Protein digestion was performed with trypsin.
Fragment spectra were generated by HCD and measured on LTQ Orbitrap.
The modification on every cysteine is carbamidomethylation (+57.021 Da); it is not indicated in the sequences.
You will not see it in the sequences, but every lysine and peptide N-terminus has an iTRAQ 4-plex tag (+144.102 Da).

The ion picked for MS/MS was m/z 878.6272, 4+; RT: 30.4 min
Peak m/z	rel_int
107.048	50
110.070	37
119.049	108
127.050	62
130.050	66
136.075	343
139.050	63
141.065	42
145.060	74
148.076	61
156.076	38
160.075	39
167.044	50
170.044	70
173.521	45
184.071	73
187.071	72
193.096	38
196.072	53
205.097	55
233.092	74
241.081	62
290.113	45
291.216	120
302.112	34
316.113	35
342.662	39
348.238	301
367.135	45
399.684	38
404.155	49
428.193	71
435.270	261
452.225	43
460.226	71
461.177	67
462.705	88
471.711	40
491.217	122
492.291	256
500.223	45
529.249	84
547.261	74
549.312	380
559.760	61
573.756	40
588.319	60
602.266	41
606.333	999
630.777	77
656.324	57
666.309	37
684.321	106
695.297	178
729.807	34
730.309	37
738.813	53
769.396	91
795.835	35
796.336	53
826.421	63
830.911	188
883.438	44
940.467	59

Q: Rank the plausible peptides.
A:
- GGSGGSHGGGSGFGGESGGSYGGGEEASGSGGGYGGGSGK, 99%

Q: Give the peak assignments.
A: 110.070 (immonium H); 127.050 (int(GS-H2O)); 136.075 (immonium Y); 145.060 (int(GS)); 187.071 (int(GE)); 205.097 (int(GF)); 291.216 (y1); 316.113 (int(GEE)); 342.662 (b7(2+)); 348.238 (y2); 399.684 (b9(2+)); 428.193 (b10(2+)); 435.270 (y3); 460.226 (b5); 462.705 (b11-H2O(2+)); 471.711 (b11(2+)); 491.217 (b12-H2O(2+)); 492.291 (y4); 500.223 (b12(2+)); 529.249 (b6-H2O); 547.261 (b6); 549.312 (y5); 573.756 (b13(2+)); 588.319 (y6-H2O); 602.266 (b14(2+)); 606.333 (y6); 630.777 (b15(2+)); 656.324 (a7); 666.309 (b7-H2O); 684.321 (b7); 695.297 (b16(2+)); 729.807 (b17-H2O(2+)); 730.309 (b17-H2O(2+) isotope); 738.813 (b17(2+)); 769.396 (y7); 795.835 (b19(2+)); 796.336 (b19(2+) isotope); 826.421 (y8); 883.438 (y9); 940.467 (y10)

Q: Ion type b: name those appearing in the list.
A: b5, b6, b7, b9, b10, b11, b12, b13, b14, b15, b16, b17 and b19.

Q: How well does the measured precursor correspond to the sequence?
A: m/z calculated: 878.6269. Resulting error: +0.4 ppm.

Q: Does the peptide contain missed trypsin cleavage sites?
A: Missed sites: 0.